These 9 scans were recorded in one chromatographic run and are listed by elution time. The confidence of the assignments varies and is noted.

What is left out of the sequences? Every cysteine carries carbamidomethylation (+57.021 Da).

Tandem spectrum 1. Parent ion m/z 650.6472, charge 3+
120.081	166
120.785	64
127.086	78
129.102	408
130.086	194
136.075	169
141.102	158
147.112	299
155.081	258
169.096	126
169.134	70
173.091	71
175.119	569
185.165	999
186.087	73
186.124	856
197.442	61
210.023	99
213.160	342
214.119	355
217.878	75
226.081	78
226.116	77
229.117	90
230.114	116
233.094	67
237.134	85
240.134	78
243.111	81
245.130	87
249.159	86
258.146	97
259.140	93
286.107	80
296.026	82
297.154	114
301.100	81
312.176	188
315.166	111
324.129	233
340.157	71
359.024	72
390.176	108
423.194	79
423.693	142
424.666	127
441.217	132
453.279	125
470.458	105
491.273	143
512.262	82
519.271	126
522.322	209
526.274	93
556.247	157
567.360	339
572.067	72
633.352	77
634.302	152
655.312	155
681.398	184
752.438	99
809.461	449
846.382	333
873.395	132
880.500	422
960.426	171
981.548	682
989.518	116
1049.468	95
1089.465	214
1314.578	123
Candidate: VLGEHVHQSGSYVDEHR selected as M+1
Posterior probability: 0.99
Molecular formula: C83H125N27O28
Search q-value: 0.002
Annotated peaks: Imm-Y 136.08, y1 175.12, a2 185.17, b2 213.16, y2 312.18, internal GEH 324.13, y3 441.22, y4 556.25, y5 655.31, y9 1049.47, y11 1314.58

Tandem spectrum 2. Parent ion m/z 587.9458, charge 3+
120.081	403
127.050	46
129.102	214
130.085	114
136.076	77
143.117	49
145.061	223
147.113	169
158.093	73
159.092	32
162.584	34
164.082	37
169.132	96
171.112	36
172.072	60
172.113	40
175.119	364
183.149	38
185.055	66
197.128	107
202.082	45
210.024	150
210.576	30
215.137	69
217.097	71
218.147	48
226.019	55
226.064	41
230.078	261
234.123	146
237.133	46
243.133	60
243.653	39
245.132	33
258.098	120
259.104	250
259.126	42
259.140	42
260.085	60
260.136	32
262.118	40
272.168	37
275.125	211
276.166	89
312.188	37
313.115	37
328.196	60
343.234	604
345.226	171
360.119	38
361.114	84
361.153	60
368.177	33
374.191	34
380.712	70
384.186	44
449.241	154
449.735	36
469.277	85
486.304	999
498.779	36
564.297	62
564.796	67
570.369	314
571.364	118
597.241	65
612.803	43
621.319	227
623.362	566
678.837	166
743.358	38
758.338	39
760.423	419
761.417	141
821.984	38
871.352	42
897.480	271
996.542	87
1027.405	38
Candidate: SGNFN(+0.98)NMVHHHPITR
Posterior probability: 0.85
Molecular formula: C75H112N26O22S
Annotated peaks: Imm-F 120.08, b2-H2O 127.05, b2 145.06, y1-NH3 158.09, internal GN 172.07, y1 175.12, internal IT-H2O 197.13, internal N(+0.98)N-CO 202.08, internal IT 215.14, internal N(+0.98)N 230.08, internal NF-CO 234.12, internal VH 237.13, y4++ 243.65, b3 259.10, y2-NH3 259.14, internal NF 262.12, internal HH 275.13, y2 276.17, y5++ 312.19, internal MVH 368.18, internal VHH 374.19, y6++ 380.71, y7++ 449.24, y4-NH3 469.28, y4 486.30, y8++ 498.78, y9++ 564.30, y9++ 13C 564.80, y10-NH3++ 612.80, y10++ 621.32, y5 623.36, y11++ 678.84, y12-H2O++ 743.36, y6 760.42, y7 897.48, y8 996.54

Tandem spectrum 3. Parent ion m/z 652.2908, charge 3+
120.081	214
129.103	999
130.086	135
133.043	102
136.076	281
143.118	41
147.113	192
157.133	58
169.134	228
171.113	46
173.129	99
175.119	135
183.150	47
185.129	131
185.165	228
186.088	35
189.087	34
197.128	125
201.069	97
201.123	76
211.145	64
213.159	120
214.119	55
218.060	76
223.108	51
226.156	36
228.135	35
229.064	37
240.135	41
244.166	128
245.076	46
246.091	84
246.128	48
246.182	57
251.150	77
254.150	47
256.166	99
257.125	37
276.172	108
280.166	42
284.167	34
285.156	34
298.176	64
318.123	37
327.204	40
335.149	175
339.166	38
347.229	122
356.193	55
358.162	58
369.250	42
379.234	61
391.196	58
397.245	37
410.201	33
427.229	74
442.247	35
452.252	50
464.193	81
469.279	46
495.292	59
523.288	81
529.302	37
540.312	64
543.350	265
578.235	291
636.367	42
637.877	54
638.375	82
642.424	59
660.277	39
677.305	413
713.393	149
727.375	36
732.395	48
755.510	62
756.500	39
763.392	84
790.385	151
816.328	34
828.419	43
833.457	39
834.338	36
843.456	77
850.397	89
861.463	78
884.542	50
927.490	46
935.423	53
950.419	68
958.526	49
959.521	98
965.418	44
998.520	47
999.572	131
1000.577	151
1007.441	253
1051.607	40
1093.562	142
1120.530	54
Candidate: MNN(+0.98)GKNSSIGCIVNECR selected as M+1
Posterior probability: 0.70
Alternative assignments: MNNGKN(+0.98)SSIGCIVNECR selected as M+1 0.20
Annotated peaks for the leading candidate: Imm-C(cam) 133.04, y1 175.12, b2-NH3 229.06, b2 246.09, y2-NH3 318.12, y2 335.15, y3 464.19, y4 578.24, b6 660.28, y5 677.31, y6 790.39, b8-H2O 816.33, b8 834.34, y7 950.42, y8 1007.44, y9 1120.53

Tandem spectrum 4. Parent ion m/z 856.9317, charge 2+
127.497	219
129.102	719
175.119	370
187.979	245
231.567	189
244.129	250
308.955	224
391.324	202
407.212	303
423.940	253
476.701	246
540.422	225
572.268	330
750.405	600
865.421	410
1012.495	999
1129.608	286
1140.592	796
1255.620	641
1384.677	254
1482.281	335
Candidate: KAEQDKFDMIVMTR selected as M+1
Posterior probability: 0.99
Molecular formula: C73H122N20O23S2
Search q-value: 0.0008
Annotated peaks: y1 175.12, internal DK 244.13, y3 407.21, b5 572.27, y6 750.41, y7 865.42, y8 1012.50, y9 1140.59, y10 1255.62

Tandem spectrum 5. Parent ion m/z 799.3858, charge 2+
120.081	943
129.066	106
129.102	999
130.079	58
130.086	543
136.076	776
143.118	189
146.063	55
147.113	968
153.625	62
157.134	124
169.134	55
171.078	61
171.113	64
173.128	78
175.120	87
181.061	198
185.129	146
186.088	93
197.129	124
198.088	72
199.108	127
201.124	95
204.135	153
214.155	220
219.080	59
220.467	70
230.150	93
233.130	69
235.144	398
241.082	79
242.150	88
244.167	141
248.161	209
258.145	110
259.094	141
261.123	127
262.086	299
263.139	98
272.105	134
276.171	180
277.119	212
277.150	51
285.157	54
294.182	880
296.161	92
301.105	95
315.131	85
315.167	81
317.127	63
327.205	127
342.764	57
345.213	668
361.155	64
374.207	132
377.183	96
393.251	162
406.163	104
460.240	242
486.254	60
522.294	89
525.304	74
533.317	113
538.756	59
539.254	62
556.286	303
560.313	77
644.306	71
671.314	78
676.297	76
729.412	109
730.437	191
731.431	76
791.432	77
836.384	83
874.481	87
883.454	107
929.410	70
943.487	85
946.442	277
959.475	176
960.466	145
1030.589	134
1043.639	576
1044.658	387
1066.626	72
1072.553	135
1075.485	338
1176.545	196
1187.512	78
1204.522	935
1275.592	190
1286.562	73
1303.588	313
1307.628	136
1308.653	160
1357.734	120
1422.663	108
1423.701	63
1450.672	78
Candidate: RVANDNEFEEVFK selected as M+1
Posterior probability: 0.99
Molecular formula: C70H105N19O24
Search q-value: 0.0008
Annotated peaks: Imm-F 120.08, y1-H2O 129.10, y1-NH3 130.09, y1 147.11, y2-H2O 276.17, internal VAN 285.16, y2 294.18, y3 393.25, internal EFE 406.16, y4 522.29, b5-NH3 539.25, b5 556.29, b8-NH3 929.41, b8 946.44, b9 1075.49, b10-NH3 1187.51, b10 1204.52, b11-NH3 1286.56, b11 1303.59, y12-H2O 1422.66, b12 1450.67

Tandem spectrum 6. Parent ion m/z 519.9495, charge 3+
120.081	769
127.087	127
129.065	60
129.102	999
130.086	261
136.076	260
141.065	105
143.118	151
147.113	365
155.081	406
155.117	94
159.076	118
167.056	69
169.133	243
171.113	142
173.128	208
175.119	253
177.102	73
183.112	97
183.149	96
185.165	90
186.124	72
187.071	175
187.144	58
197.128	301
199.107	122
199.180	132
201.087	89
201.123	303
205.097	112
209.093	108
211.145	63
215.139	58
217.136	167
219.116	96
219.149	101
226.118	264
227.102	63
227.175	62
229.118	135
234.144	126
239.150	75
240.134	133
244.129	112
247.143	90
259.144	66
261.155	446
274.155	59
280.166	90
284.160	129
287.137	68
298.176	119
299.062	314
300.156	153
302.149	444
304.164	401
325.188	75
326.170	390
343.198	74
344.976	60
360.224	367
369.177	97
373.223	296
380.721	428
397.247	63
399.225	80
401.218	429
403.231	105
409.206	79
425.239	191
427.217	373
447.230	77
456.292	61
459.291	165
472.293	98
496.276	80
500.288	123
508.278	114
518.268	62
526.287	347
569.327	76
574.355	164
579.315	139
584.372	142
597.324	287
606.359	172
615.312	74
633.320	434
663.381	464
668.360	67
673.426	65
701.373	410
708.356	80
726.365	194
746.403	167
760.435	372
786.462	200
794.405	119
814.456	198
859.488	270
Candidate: TPVEVAEAPGFVVNK selected as M+1
Posterior probability: 0.99
Molecular formula: C71H113N17O22
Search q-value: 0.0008
Annotated peaks: Imm-F 120.08, y1-H2O 129.10, y1-NH3 130.09, y1 147.11, a2 171.11, b2 199.11, internal APG 226.12, y2-NH3 244.13, y2 261.16, b3-H2O 280.17, b3 298.18, internal EVA 300.16, internal PGF 302.15, internal GFV 304.16, internal PVE 326.17, y3-NH3 343.20, y3 360.22, internal AEAP 369.18, y7++ 380.72, a4 399.23, internal PGFV 401.22, internal GFVV 403.23, b4-H2O 409.21, internal PVEV 425.24, b4 427.22, y4 459.29, internal PVEVA 496.28, internal PGFVV 500.29, b5-H2O 508.28, b5 526.29, a6 569.33, b6-H2O 579.32, b6 597.32, y5 606.36, y6 663.38, b7-H2O 708.36, b7 726.37, y7 760.44

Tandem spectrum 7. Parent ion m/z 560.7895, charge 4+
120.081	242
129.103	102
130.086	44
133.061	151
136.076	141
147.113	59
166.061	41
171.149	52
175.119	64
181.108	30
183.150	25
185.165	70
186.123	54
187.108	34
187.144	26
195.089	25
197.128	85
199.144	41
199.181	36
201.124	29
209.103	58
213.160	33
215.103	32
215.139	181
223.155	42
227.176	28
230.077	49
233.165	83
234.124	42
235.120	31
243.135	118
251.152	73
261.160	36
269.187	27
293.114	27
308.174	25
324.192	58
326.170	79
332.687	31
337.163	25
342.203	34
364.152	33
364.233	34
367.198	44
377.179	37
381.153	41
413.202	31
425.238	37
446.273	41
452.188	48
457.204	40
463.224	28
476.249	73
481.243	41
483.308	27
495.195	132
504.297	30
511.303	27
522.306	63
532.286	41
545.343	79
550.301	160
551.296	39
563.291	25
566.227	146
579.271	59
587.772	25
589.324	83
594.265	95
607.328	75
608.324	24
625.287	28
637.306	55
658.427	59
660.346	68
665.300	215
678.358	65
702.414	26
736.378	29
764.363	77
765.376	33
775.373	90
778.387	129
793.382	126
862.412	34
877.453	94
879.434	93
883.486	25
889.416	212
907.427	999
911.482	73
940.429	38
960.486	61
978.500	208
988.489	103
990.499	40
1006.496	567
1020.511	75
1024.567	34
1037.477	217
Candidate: GKYETIFILHPSLDEEGYK selected as M+1
Posterior probability: 0.85
Molecular formula: C104H155N23O32
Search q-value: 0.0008
Annotated peaks: Imm-F 120.08, y1-H2O 129.10, y1-NH3 130.09, Imm-Y 136.08, y1 147.11, b2 186.12, y3 367.20, b5 579.27, y10++ 587.77, y5 625.29, y13-H2O++ 765.38, y8 940.43, y9 1037.48

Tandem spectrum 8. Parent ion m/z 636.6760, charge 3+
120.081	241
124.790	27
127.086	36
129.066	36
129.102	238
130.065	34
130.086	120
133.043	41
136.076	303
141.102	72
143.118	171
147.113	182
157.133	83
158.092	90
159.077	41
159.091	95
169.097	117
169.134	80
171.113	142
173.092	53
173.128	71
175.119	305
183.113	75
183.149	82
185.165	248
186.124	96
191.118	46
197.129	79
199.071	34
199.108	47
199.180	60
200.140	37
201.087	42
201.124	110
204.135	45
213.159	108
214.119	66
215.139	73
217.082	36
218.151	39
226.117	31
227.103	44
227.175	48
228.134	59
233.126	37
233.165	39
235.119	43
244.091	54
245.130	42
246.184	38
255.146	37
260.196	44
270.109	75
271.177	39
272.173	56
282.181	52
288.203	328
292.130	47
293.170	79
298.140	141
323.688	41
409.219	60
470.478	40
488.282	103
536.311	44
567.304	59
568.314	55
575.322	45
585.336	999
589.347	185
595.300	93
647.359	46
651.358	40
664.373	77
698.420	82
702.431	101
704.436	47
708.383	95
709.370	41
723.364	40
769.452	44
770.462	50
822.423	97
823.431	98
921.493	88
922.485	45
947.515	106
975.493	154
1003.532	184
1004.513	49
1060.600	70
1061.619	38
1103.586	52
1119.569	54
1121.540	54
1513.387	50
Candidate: GTLHWINVDTAIPAEIR selected as M+2
Posterior probability: 0.98
Molecular formula: C86H136N24O25
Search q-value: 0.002
Annotated peaks: y1-NH3 158.09, b2 159.08, Imm-W 159.09, y1 175.12, y2-NH3 271.18, internal AIP 282.18, y2 288.20, y5++ 293.17, internal PAE 298.14, b4 409.22, y4 488.28, a5 567.30, y5-NH3 568.31, y5 585.34, b5 595.30, y12-H2O++ 647.36, y6 698.42, b6 708.38, y7 769.45, y7 13C 770.46, b7 822.42, b7 13C 823.43, b8 921.49, b10-H2O 1119.57

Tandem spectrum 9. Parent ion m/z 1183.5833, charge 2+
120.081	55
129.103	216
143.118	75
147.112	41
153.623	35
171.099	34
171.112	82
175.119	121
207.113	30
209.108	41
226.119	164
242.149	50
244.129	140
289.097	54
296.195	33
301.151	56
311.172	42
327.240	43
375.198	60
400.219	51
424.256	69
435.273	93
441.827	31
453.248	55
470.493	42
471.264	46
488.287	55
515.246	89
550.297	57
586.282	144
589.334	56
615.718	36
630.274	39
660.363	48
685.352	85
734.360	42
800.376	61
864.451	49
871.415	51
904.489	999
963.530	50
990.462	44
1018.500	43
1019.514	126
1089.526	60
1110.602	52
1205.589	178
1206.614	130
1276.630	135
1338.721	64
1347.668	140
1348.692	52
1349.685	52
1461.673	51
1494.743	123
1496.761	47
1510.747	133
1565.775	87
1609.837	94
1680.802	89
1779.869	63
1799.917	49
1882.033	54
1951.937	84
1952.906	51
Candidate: AVDKGDVDAFAAWDPFATLAER selected as M+1
Posterior probability: 0.99
Molecular formula: C107H157N27O34
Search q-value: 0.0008
Annotated peaks: Imm-F 120.08, a2 143.12, b2 171.11, y1 175.12, internal DK 244.13, internal DKG 301.15, y3 375.20, internal VDKG 400.22, b5-H2O 453.25, y4 488.29, b6 586.28, y5 589.33, y6 660.36, b7 685.35, b8 800.38, b9 871.42, y8 904.49, y9 1019.51, b11 1089.53, y10 1205.59, y11 1276.63, y12 1347.67, b14 1461.67, y13 1494.74, y14 1565.78, y15 1680.80, y16 1779.87, y18 1951.94

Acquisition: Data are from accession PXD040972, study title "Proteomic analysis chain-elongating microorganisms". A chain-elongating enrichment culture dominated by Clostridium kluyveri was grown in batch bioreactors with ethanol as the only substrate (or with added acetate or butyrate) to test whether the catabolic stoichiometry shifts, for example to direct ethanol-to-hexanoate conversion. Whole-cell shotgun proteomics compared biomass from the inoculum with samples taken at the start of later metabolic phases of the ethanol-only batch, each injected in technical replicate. Cell pellets lysed by bead beating in TEAB/NaDOC/B-PER, TCA precipitation, reduction, alkylation, trypsin digestion, HLB SPE; nanoLC C18 (EASY-nLC 1200) with Q Exactive Plus Orbitrap, DDA top 10, label-free quantification. Sample conditions: organism: Clostridium kluyveri-dominated enrichment culture; material: cell pellet; medium: mineral medium. Cleavage enzyme: trypsin. Ion dissociation was performed by HCD.